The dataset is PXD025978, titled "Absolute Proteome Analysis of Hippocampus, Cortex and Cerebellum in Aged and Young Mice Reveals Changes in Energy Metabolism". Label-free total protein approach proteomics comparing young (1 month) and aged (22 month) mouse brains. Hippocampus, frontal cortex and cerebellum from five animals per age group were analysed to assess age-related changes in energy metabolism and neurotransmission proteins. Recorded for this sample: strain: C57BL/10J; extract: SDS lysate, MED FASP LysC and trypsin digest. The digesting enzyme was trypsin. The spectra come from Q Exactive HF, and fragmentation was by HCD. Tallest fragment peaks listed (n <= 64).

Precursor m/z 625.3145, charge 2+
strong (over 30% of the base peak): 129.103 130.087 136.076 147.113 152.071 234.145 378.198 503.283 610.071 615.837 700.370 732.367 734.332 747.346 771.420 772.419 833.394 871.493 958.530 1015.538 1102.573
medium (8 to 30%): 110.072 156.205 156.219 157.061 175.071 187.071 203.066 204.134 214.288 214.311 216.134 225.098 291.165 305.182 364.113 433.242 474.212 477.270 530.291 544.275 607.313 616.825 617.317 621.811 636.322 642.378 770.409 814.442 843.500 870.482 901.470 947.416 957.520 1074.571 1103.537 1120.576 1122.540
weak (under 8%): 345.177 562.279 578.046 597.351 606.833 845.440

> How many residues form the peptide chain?
12 residues.

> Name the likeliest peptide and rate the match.
1) SCTLARDPTTGK	0.99

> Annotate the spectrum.
y1-H2O 129.103; y1-NH3 130.087; y1 147.113; y2 204.134; y3 305.182; y5 503.283; y10++ 530.291; b7 747.346; y8 845.440; y9 958.530

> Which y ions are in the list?
y1, y2, y3, y5, y8, y9 and y10.

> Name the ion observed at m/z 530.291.
That peak, m/z 530.291, is y10++: the last 10 residues (TLARDPTTGK), charge 2+.